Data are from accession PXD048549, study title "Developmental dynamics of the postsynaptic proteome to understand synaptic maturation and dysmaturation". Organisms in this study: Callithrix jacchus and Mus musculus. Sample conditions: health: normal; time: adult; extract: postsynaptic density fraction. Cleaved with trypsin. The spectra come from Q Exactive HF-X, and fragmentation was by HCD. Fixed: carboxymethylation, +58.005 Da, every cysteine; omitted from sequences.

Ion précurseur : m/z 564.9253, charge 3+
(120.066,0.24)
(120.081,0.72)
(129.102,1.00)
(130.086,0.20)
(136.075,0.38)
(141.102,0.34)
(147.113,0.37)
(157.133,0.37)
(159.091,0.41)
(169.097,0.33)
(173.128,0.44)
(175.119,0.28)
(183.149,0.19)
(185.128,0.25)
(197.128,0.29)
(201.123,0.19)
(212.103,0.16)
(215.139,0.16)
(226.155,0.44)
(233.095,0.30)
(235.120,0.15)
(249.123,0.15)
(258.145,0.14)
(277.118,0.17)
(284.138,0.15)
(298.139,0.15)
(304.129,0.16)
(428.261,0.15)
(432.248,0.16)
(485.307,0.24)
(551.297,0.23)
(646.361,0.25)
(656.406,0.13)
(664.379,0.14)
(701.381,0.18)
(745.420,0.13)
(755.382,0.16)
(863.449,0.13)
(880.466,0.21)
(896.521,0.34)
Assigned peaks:
m/z 147.113: y1
m/z 129.102: y1-H2O
m/z 130.086: y1-NH3
m/z 258.145: y2-H2O
Putative peptide: MSSPCHIEM(ox)ILTEK [0.30]; or M(ox)SSPCHIEMILTEK [0.30]; or RDEEEEEEKLEEK picked at isotope +1 [0.10]
Observed mass: 1691.754 Da